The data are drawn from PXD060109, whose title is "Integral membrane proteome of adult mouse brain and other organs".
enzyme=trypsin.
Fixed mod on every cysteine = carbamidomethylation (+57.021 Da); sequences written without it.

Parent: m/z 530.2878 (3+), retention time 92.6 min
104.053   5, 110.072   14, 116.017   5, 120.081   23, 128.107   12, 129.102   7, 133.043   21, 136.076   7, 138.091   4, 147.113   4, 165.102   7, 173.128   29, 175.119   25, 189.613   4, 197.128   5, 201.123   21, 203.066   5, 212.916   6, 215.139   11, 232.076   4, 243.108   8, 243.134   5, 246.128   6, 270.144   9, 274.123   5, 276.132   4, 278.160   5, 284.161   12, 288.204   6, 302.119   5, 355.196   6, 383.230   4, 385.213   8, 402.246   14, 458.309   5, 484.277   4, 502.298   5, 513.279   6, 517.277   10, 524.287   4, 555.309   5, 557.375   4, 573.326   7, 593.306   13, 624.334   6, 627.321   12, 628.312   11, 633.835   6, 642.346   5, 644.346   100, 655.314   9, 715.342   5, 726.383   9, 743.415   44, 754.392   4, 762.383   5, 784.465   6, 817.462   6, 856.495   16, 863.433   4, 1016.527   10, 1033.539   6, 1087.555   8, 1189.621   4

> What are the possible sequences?
VTSLTACLVNQNLR (99%)

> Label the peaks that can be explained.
{"175.119": "y1", "288.204": "y2", "402.246": "y3", "644.346": "y5", "743.415": "y6", "856.495": "y7", "1016.527": "y8", "1087.555": "y9", "201.123": "b2", "573.326": "b6", "385.213": "y3-NH3", "513.279": "y4-NH3", "627.321": "y5-NH3", "726.383": "y6-NH3", "642.346": "y11-H2O^2", "270.144": "b3-H2O", "383.230": "b4-H2O", "484.277": "b5-H2O", "555.309": "b6-H2O", "715.342": "b7-H2O", "173.128": "a2", "524.287": "p-H2O^3", "197.128": "int(LT-H2O)", "215.139": "int(LT)", "232.076": "int(AC)", "243.108": "int(NQ)", "246.128": "int(CL-CO)", "274.123": "int(CL)", "133.043": "imm. C(cam)"}